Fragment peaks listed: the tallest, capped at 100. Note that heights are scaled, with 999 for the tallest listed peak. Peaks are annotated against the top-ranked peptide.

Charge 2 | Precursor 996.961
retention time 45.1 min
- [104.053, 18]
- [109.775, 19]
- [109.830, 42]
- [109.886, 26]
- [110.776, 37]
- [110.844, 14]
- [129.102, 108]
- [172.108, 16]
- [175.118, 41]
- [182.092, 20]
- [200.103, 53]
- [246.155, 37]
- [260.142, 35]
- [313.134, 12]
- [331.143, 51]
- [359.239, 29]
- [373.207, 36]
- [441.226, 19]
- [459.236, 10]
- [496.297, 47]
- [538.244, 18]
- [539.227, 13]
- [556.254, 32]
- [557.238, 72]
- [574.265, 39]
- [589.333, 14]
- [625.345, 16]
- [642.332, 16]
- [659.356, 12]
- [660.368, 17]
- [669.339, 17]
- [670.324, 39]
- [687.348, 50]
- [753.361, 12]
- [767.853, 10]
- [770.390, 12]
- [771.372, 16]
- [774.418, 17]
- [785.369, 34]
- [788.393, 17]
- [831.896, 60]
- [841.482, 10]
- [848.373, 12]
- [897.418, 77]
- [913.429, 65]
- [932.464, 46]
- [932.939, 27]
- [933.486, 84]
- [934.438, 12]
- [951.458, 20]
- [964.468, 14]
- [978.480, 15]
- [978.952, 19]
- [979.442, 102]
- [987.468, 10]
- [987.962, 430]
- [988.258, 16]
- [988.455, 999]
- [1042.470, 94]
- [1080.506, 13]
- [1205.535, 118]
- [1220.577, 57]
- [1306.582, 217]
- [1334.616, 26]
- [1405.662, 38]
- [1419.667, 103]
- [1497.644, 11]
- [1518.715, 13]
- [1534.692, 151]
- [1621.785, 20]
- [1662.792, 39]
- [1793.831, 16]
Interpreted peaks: y1+ at 175.12 | y2+ at 246.16 | y3+ at 359.24 | y4+ at 496.30 | y5+ at 625.35 | y6+ at 785.37 | y7+ at 913.43 | y8+ at 1042.47 | y9+ at 1205.54 | y10+ at 1306.58 | y11+ at 1419.67 | y12+ at 1534.69 | y12++ at 767.85 | y13+ at 1662.79 | y13++ at 831.90 | y14+ at 1793.83 | y14++ at 897.42 | y15++ at 932.94 | b2+ at 200.10 | b3+ at 331.14 | b4+ at 459.24 | b5+ at 574.27 | b6+ at 687.35 | b7+ at 788.39 | b8+ at 951.46 | b9+ at 1080.51 | b12+ at 1497.64 | b2-H2O+ at 182.09 | b3-H2O+ at 313.13 | b4-H2O+ at 441.23 | b5-H2O+ at 556.25 | b5-NH3+ at 557.24 | b6-H2O+ at 669.34 | b6-NH3+ at 670.32 | b7-H2O+ at 770.39 | b7-NH3+ at 771.37 | b8-NH3+ at 934.44 | a2+ at 172.11 | a6+ at 659.36 | p-H2O++ at 987.96 | p-NH3++ at 988.46 | int MK at 260.14 | M immonium at 104.05
Top hit: QAMKDITYEQC[Carbamidomethyl]EHLAR [very strong]
Mods: carbamidomethylation on C11
Molecular formula: C83H133N25O28S2
Calculated mass: 1991.9193 Da
Share of listed intensity explained: 79%
Backbone bonds with an ion: 15 of 15
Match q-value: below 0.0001
Neutral mass: 1991.907 Da
Residues the ladder does not order: none
Further peaks fit a co-eluting peptide: AKEFIANPYNDETKPEK (2+), giving y3+ at 373.21 | b5+ at 589.33 | b6+ at 660.37 | b7+ at 774.42 | y10+ at 1220.58 | y11+ at 1334.62 | y12+ at 1405.66 | b14+ at 1621.79

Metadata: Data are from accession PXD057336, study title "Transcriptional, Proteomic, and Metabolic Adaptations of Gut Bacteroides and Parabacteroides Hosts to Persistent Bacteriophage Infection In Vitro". Peptides were generated by digestion with trypsin. Fragment spectra were generated by HCD and measured on Orbitrap Exploris 480.